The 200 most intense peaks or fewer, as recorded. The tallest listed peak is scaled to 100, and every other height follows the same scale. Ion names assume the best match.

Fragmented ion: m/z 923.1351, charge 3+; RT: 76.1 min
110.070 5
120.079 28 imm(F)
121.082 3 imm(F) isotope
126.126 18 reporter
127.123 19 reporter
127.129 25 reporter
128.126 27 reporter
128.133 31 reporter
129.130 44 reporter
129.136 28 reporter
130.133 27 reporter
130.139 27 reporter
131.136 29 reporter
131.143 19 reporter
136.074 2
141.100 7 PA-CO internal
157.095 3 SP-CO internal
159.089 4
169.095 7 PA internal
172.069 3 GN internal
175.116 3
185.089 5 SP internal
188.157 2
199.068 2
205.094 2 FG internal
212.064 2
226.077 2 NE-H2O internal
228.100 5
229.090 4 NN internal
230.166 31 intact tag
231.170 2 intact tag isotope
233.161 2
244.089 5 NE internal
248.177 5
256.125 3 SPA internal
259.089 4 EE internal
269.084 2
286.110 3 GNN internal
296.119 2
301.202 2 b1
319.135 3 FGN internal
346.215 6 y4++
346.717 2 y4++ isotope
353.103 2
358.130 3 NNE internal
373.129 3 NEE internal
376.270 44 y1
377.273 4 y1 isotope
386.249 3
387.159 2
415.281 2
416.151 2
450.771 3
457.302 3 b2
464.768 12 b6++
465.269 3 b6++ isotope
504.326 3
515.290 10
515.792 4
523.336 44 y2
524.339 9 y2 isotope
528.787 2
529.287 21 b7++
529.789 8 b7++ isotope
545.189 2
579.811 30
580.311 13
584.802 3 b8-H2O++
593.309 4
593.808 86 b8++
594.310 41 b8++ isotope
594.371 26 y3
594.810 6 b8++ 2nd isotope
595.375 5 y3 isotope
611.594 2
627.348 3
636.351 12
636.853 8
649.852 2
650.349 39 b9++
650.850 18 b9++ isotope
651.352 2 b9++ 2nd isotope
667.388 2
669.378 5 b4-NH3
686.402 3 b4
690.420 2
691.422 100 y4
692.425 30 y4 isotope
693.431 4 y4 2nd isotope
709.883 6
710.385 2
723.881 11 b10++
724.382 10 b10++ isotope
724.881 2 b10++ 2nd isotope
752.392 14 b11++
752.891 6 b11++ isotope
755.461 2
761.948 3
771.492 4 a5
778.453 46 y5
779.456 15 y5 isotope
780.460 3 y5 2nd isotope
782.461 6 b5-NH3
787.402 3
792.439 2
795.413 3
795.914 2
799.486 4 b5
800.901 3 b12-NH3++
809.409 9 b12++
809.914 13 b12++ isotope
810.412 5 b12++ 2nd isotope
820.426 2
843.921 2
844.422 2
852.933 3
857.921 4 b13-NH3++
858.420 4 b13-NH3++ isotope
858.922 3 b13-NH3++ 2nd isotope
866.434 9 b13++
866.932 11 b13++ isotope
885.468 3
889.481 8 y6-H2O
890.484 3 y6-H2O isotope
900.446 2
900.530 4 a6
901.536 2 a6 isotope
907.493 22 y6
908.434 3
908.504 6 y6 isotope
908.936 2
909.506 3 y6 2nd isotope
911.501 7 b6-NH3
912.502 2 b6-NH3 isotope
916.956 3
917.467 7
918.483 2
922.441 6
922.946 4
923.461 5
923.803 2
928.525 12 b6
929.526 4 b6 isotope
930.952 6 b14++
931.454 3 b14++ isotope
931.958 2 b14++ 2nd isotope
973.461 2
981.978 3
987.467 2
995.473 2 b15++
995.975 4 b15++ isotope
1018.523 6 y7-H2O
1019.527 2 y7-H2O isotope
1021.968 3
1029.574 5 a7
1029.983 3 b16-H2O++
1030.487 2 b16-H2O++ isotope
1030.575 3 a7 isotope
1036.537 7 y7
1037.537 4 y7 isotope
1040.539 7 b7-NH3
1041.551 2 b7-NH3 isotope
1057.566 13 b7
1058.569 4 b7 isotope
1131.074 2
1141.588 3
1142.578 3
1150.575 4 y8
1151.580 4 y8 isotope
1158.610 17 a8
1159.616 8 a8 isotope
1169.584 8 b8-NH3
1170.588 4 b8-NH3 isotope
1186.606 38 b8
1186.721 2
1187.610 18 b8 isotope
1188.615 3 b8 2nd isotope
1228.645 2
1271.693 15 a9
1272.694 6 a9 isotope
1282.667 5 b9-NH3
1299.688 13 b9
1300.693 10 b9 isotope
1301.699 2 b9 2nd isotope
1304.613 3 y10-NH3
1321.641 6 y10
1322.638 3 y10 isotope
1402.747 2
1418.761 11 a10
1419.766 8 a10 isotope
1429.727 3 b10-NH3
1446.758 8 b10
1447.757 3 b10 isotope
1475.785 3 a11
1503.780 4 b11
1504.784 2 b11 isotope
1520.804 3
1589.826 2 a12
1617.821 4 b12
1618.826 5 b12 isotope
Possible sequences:
- [+229.1629]-ARQTLEEELFGNNEESPAFK[+229.1629]	99%
Elemental formula: C116[13C]8H193N29[15N]2O40
Theoretical neutral mass: 2766.4230 Da
Mass error: -14.3 ppm
Share of listed intensity explained: 86%
Protein: Rap1 GTPase-activating protein 2 (Rap1gap2, Q5SVL6)
Residues: 250-269
Protein's organism: Mus musculus
Observed mass: 2766.383 Da

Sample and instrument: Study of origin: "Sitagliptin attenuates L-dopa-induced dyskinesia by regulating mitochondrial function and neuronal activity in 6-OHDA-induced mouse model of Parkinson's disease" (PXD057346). This one is from Mus musculus. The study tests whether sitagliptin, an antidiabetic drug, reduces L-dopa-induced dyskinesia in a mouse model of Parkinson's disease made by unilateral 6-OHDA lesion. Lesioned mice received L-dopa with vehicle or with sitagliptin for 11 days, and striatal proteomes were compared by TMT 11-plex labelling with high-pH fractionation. Experimental condition: run type: fraction series; material: striatum; mixed conditions: vehicle + L-dopa and sitagliptin + L-dopa; fraction: fraction 11. Proteins were subjected to digestion with trypsin. Fragmentation was carried out by HCD, with Orbitrap Exploris 240 as the instrument.